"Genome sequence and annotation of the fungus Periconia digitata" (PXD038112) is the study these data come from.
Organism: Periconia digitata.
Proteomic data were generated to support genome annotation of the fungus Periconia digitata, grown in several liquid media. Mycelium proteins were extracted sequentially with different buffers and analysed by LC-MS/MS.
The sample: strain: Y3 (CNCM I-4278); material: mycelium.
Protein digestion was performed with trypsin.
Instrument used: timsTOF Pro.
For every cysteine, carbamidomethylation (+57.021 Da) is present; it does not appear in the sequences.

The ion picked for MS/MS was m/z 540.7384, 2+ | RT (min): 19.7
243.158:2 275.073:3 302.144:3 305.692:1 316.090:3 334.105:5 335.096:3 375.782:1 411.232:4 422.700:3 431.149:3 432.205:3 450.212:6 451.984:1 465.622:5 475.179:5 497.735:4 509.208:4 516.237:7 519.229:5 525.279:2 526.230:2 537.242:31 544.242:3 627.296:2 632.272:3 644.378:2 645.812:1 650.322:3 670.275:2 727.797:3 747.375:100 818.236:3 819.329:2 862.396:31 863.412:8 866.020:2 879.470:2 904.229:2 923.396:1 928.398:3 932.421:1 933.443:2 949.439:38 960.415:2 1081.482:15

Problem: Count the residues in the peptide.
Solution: Length: 10 residues.

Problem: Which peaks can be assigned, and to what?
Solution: {"y4": 450.212, "y5": 537.242, "y6": 650.322, "y7": 747.375, "y8": 862.396, "y9": 949.439, "b3": 334.105, "b4": 431.149, "b5": 544.242, "b8": 819.329, "y4-H2O": 432.205, "y5-H2O": 519.229, "y8-H2O 2+": 422.700, "y9-NH3": 932.421, "b3-H2O": 316.090, "b5-H2O": 526.230, "b7-H2O": 670.275}

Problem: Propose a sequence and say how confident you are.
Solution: MSDPISGMSR (confident, 99%)

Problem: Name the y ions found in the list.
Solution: y4, y5, y6, y7, y8 and y9.

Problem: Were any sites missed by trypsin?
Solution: None present.

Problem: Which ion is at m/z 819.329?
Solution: You are looking at b8 at m/z 819.329, which corresponds to the first 8 residues (MSDPISGM), charge 1+.